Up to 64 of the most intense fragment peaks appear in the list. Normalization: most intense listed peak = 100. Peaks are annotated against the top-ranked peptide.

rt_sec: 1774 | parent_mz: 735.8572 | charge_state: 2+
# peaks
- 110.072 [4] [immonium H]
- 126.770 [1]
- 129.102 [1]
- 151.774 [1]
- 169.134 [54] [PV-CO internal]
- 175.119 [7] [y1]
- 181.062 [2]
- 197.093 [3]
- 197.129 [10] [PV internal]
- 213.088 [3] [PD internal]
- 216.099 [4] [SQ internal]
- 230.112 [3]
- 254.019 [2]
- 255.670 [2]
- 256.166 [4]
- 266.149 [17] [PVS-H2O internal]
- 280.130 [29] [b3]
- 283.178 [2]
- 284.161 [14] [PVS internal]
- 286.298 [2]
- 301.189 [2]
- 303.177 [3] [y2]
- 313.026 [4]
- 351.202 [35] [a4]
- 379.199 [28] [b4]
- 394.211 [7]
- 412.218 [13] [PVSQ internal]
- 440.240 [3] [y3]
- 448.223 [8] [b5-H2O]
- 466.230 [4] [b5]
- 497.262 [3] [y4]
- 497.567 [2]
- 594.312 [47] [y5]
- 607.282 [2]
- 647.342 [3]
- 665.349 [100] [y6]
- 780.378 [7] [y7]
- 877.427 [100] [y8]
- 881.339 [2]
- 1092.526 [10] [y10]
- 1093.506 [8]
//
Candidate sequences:
1. [Gln->pyro-Glu]-QAPVSQPDAPGHQR (near certain)
Mods: cyclisation to pyroglutamate on the N-terminus; Elemental formula: C62H95N21O21; Monoisotopic mass: 1469.7011 Da; Precursor error: -0.9 ppm; Share of listed intensity explained: 90%; Backbone bonds with an ion: 11 of 13; Protein: Vascular endothelial growth factor B (VEGFB, P49765); Observed mass: 1469.700 Da; Order taken from the database: Q1-P3

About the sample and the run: The sample comes from Homo sapiens. Fragmentation was done with HCD.